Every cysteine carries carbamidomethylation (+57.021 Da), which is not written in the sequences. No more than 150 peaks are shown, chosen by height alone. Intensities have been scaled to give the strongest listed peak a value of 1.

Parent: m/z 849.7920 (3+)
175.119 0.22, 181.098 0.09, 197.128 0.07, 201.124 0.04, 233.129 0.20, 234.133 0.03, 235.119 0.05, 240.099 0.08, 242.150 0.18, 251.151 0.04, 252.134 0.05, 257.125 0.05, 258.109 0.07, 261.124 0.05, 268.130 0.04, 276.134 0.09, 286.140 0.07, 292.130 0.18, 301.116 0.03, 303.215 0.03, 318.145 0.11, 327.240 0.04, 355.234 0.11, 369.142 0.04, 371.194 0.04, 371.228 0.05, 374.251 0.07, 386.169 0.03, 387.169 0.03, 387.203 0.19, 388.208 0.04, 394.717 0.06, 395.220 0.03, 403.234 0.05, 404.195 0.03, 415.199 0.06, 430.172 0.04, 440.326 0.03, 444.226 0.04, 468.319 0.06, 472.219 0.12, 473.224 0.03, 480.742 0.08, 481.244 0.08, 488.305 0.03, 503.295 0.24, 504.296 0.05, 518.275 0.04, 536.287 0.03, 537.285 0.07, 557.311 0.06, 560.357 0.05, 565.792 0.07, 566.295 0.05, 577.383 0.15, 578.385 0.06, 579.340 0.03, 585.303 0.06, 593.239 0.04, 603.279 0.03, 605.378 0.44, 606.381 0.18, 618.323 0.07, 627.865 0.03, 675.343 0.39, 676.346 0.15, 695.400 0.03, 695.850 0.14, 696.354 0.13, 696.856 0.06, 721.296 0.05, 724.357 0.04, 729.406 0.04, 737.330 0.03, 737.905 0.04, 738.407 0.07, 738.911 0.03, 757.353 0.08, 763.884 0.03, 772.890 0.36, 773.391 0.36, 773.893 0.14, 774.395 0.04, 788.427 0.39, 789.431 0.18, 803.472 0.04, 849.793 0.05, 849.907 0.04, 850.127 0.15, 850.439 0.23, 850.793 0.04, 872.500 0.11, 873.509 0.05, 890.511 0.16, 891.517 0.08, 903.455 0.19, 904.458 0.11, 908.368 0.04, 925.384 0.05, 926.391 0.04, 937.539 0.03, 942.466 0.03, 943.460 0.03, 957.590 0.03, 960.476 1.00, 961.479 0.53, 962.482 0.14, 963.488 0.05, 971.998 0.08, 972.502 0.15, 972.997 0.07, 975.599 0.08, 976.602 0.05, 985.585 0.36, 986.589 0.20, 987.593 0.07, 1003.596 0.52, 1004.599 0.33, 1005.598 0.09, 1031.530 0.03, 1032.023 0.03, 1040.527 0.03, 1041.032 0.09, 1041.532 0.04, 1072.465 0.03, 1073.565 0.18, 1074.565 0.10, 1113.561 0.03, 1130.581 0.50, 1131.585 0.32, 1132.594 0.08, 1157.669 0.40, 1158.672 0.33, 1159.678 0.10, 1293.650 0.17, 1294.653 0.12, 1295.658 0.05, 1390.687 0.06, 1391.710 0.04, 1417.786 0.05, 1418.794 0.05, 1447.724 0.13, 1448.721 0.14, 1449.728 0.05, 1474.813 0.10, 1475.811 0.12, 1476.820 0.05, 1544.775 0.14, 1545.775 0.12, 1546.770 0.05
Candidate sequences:
1. AGILLHPTSLPGPYGIGDIGDEAKR 99%
Modified residues: none
Formula: C114H183N31O35
Mass error: +1.9 ppm
Share of listed intensity explained: 85%
Backbone bonds with an ion: 21 of 24
Explained peaks:
175.119 → y1
201.124 → int(SL)
233.129 → int(PY-28)
234.133 → int(PY-28)+i
235.119 → int(HP)
242.150 → b3
251.151 → int(LH)
252.134 → int(PGP)
261.124 → int(PY)
268.130 → int(PTS-18)
286.140 → int(PTS)
303.215 → y2
318.145 → int(GPY)
327.240 → a4
355.234 → b4
374.251 → y3
394.717 → y7^2
395.220 → y7^2+i
415.199 → int(PGPY)
440.326 → a5
468.319 → b5
472.219 → int(PGPYG)
473.224 → int(PGPYG)+i
480.742 → y9^2
481.244 → y9^2+i
503.295 → y4
504.296 → y4+i
537.285 → y10^2
565.792 → y11^2
566.295 → y11^2+i
577.383 → a6
578.385 → a6+i
579.340 → b12^2
585.303 → int(PGPYGI)
603.279 → int(PYGIGD)
605.378 → b6
606.381 → b6+i
618.323 → y5
627.865 → b13^2
675.343 → y6
676.346 → y6+i
695.850 → y13^2
696.354 → y13^2+i
696.856 → y13^2+2i
724.357 → y14^2
737.905 → b15^2
763.884 → y15-18^2
772.890 → y15^2
773.391 → y15^2+i
773.893 → y15^2+2i
774.395 → y15^2+3i
788.427 → y7
789.431 → y7+i
803.472 → b8
849.793 → parent^3
850.127 → parent^3+i
872.500 → b9-18
873.509 → b9-18+i
890.511 → b9
891.517 → b9+i
903.455 → y8
904.458 → y8+i
942.466 → y9-18
960.476 → y9
961.479 → y9+i
962.482 → y9+2i
963.488 → y9+3i
971.998 → y19^2
972.502 → y19^2+i
972.997 → y19^2+2i
975.599 → a10
976.602 → a10+i
985.585 → b10-18
986.589 → b10-18+i
987.593 → b10-18+2i
1003.596 → b10
1004.599 → b10+i
1005.598 → b10+2i
1031.530 → y20-18^2
1032.023 → y20-18^2+i
1040.527 → y20^2
1073.565 → y10
1074.565 → y10+i
1113.561 → y11-17
1130.581 → y11
1131.585 → y11+i
1132.594 → y11+2i
1157.669 → b12
1158.672 → b12+i
1159.678 → b12+2i
1293.650 → y12
1294.653 → y12+i
1295.658 → y12+2i
1390.687 → y13
1417.786 → b14
1418.794 → b14+i
1447.724 → y14
1448.721 → y14+i
1449.728 → y14+2i
1474.813 → b15
1475.811 → b15+i
1476.820 → b15+2i
1544.775 → y15
1545.775 → y15+i
1546.770 → y15+2i

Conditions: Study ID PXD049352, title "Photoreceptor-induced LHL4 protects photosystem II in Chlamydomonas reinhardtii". Sample species: Chlamydomonas reinhardtii. Digestion was done with trypsin. The measurements were made on Orbitrap Exploris 480.